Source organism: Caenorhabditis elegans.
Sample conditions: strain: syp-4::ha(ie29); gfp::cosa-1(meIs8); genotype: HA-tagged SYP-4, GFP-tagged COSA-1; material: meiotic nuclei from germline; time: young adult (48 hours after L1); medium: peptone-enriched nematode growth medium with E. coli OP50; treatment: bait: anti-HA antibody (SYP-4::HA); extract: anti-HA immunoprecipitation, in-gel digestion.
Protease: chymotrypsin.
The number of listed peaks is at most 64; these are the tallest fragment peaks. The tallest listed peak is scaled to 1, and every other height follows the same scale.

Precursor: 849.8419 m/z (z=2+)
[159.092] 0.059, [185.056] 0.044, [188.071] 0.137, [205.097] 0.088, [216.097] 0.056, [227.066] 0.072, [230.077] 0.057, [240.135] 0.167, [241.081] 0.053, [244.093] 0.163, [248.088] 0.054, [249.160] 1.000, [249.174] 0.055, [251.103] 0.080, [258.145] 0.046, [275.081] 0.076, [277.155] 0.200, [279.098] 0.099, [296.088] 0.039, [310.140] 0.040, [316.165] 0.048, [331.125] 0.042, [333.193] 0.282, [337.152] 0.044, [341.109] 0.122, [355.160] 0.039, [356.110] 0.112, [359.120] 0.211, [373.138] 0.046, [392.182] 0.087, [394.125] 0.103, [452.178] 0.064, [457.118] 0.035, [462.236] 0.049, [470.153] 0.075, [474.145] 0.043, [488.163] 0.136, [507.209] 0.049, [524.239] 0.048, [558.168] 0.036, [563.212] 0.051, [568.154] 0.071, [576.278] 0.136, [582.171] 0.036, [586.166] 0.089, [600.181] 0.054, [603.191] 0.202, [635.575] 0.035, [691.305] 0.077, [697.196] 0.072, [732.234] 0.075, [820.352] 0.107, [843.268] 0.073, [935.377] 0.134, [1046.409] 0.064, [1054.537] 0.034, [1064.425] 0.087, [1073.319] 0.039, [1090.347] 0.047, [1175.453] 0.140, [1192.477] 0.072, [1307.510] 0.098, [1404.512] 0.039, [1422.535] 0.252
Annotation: 205.097 y1, 333.193 y2, 462.236 y3, 576.278 y4, 691.305 y5, 820.352 y6, 935.377 y7, 1064.425 y8, 1192.477 y9, 1307.510 y10, 1422.535 y11, 277.155 b2, 392.182 b3, 507.209 b4, 316.165 y2-NH3, 1046.409 y8-H2O, 1175.453 y9-NH3, 1404.512 y11-H2O, 249.160 a2, 216.097 int(DQ-CO), 230.077 int(DN), 240.135 int(EK-H2O), 244.093 int(DQ), 251.103 int(YD-CO), 258.145 int(EK), 279.098 int(YD), 359.120 int(DDQ), 373.138 int(DQE), 394.125 int(YDD), 474.145 int(DEDN), 488.163 int(DDQE), 159.092 imm W
Peptide: LYDDQEDEDNEKW (99%)
Mods: none
Formula: C72H99N17O31
Calculated monoisotopic mass: 1697.6693 Da
Precursor error: -0.0 ppm
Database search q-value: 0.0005
Protein: E2F-associated phosphoprotein (CELE_F48E8.2, Q09395)
Protein positions: 330-342